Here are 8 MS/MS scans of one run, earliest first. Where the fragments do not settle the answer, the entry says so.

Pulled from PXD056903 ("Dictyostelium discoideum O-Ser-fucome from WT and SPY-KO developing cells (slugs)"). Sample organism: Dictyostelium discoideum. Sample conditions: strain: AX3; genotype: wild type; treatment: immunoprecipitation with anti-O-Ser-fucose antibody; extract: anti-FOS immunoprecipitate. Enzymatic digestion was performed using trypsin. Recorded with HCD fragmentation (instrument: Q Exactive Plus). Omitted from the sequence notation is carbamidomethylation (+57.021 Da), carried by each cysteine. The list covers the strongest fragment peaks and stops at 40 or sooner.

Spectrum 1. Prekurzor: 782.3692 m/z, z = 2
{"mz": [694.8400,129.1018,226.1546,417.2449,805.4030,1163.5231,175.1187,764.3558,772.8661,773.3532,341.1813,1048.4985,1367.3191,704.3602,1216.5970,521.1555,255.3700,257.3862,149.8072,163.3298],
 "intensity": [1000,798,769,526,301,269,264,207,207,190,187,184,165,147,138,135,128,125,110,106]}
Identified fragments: 694.8400: y12++, 226.1546: internal PK, 417.2449: y3, 805.4030: y7, 1163.5231: y10, 175.1187: y1, 772.8661: prec-H2O++, 773.3532: prec-NH3++, 341.1813: internal PKD, 1048.4985: y9, 704.3602: y6
Potential peptides: {"SSPKDNETTADLER as its M+1 isotope": 0.99}
Modified residues: none
Source protein: Nuclear pore protein (nup62, Q86IX4)
Residues: 612-625
Observed mass: 1562.724 Da (M+1 peak)

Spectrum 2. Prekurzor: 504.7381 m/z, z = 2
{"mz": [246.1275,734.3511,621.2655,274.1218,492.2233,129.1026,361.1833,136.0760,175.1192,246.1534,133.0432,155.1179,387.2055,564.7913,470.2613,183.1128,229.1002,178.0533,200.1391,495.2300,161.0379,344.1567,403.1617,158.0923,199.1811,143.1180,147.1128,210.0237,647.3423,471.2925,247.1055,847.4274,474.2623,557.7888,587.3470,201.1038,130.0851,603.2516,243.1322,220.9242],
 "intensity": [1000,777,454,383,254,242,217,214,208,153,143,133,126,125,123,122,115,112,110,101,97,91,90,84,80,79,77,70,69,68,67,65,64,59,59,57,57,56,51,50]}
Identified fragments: 246.1275: a2, 734.3511: y6, 621.2655: y5, 274.1218: b2, 492.2233: y4, 361.1833: y3, 175.1192: y1, 133.0432: a1, 387.2055: b3, 495.2300: prec-H2O++, 344.1567: y3-NH3, 158.0923: y1-NH3, 847.4274: y7, 603.2516: y5-H2O, 243.1322: internal IE
Potential peptides: {"CLIEMGER as its M+1 isotope": 0.99}
Modified residues: only the fixed ones
Source protein: B box-type domain-containing protein (DDB_G0283255, Q54RD1)
Residues: 498-505
Observed mass: 1007.462 Da (M+1 peak)

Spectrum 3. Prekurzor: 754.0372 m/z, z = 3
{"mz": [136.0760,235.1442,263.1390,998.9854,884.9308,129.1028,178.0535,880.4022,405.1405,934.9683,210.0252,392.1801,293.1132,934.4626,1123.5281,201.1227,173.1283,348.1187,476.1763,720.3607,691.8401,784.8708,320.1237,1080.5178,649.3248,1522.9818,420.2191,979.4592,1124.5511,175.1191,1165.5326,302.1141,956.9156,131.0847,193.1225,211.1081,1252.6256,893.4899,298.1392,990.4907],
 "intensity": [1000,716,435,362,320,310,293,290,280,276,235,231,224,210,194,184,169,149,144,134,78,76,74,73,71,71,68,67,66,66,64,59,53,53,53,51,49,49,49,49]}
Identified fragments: 136.0760: Imm-Y, 235.1442: a2, 263.1390: b2, 998.9854: y17++, 884.9308: y15++, 129.1028: y1-H2O, 934.9683: y16++ isotope, 392.1801: b3, 293.1132: internal YE, 934.4626: y16++, 1123.5281: y9, 201.1227: internal SL, 173.1283: internal SL-CO, 691.8401: y11++, 784.8708: y13++, 1080.5178: y18++, 893.4899: y7, 990.4907: y8-H2O
Potential peptides: {"VYEVSLADMKDDESQVFRK as its M+1 isotope": 0.90}
Modified residues: none
Source protein: Small ribosomal subunit protein eS1 (rps3a, Q54ZW5)
Residues: 64-82
Observed mass: 2259.090 Da (M+1 peak)

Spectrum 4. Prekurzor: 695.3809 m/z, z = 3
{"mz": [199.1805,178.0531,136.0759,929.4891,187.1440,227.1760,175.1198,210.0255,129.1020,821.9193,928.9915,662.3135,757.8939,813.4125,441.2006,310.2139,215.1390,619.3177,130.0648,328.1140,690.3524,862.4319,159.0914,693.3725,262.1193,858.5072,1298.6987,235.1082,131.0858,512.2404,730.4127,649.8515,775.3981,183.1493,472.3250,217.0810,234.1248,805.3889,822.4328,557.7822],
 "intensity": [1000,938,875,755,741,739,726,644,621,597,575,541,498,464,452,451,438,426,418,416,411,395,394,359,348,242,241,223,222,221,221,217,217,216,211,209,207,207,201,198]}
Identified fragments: 199.1805: a2, 929.4891: y16++ isotope, 227.1760: b2, 175.1198: y1, 821.9193: y14++, 928.9915: y16++, 757.8939: y13++, 813.4125: y14-NH3++, 441.2006: internal PDDI, 310.2139: b3-H2O, 328.1140: internal PDD, 693.3725: y12++, 858.5072: y7, 1298.6987: y11, 730.4127: y6, 649.8515: y11++, 472.3250: y4
Potential peptides: {"ILTIQESPDDIKEEAILR as its M+1 isotope": 0.99}
Modified residues: none
Source protein: 26S proteasome non-ATPase regulatory subunit 11 (psmD11, Q54UB5)
Residues: 26-43
Observed mass: 2083.121 Da (M+1 peak)

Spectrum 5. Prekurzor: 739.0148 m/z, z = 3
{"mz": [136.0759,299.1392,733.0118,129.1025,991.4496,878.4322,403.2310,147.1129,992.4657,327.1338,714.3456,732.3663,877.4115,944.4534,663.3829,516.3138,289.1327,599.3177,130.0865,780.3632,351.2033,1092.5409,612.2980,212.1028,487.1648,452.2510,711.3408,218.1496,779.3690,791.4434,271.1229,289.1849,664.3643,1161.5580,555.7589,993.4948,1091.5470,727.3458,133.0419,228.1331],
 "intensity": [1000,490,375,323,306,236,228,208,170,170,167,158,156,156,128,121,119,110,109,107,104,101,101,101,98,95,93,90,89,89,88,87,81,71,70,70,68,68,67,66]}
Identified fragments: 136.0759: Imm-Y, 299.1392: a2, 733.0118: prec-NH3+++, 129.1025: y1-H2O, 991.4496: y8, 147.1129: y1, 327.1338: b2, 714.3456: y6, 877.4115: y7, 944.4534: y16++, 289.1327: internal CK, 599.3177: y5, 130.0865: y1-NH3, 351.2033: y3, 612.2980: b10++, 212.1028: internal PN, 487.1648: b3, 452.2510: y4, 1161.5580: y10, 555.7589: b9++, 133.0419: Imm-C(cam), 228.1331: internal NL
Potential peptides: {"YYCKPNLNGLNYDFTGFK as its M+1 isotope": 0.99}
Modified residues: only the fixed ones
Source protein: MRH domain-containing protein (DDB_G0275195, Q553Z2)
Residues: 307-324
Observed mass: 2214.023 Da (M+1 peak)

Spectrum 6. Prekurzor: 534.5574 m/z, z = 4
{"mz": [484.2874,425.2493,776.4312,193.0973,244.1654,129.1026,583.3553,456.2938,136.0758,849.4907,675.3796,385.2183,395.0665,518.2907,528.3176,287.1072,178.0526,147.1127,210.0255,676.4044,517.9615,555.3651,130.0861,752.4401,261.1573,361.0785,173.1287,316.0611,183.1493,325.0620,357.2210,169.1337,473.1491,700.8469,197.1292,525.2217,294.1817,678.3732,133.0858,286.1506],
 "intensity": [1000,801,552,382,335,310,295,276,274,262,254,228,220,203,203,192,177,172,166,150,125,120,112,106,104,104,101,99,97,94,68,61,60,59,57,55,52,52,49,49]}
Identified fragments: 484.2874: b4, 776.4312: y13++, 244.1654: y2, 129.1026: y1-H2O, 583.3553: b5, 456.2938: a4, 385.2183: b3, 147.1127: y1, 676.4044: y6, 517.9615: y13+++, 555.3651: a5, 130.0861: y1-NH3, 357.2210: a3, 678.3732: y11++, 286.1506: b2
Potential peptides: {"REVVVPVKFQFEFATLPK as its M+1 isotope": 0.90}
Modified residues: none
Observed mass: 2134.200 Da (M+1 peak)

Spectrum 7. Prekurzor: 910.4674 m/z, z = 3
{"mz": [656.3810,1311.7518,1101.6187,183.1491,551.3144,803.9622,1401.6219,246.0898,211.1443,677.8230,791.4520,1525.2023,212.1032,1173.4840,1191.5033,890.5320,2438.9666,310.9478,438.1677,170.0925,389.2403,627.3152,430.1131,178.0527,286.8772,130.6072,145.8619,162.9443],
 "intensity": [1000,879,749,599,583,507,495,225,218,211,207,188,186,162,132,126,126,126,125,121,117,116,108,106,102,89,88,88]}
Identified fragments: 656.3810: y12++, 1311.7518: y12, 1101.6187: y10, 183.1491: internal IP-CO, 551.3144: y10++, 803.9622: y15-H2O++, 246.0898: b2, 211.1443: internal IP, 791.4520: y7, 212.1032: internal PN, 1173.4840: b11-H2O, 890.5320: y8, 389.2403: y3
Potential peptides: {"NMIEDIGESDSP(+15.99)IPLPNVTSTILEK as its M+1 isotope": 0.50, "NM(+15.99)IEDIGESDSPIPLPNVTSTILEK as its M+1 isotope": 0.35}
The site of the modification is ambiguous.
Source protein: SCF ubiquitin ligase complex protein SKP1a (fpaA, P52285)
Residues: 29-53
Observed mass: 2728.380 Da (M+1 peak)

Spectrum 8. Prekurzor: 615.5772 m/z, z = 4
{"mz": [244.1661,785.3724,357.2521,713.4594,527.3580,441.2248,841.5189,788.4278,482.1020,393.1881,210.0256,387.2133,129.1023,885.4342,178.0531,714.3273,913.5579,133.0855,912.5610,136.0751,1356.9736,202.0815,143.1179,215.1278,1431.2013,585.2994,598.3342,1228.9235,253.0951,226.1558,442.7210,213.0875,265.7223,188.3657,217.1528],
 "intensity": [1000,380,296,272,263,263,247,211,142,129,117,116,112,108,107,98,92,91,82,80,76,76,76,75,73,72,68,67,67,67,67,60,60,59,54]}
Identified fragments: 244.1661: y2, 785.3724: b8, 357.2521: y3, 713.4594: y7, 527.3580: y5, 841.5189: y8, 129.1023: y1-H2O, 714.3273: b7, 913.5579: y9 isotope, 912.5610: y9, 202.0815: internal SN, 226.1558: y2-H2O
Potential peptides: {"LADEGVEAVGSGISNFAQSVGIIPK as its M+1 isotope": 0.90}
Modified residues: none
Source protein: Uncharacterized protein DDB_G0290685 (DDB_G0290685, Q54G14)
Residues: 362-386
Observed mass: 2458.280 Da (M+1 peak)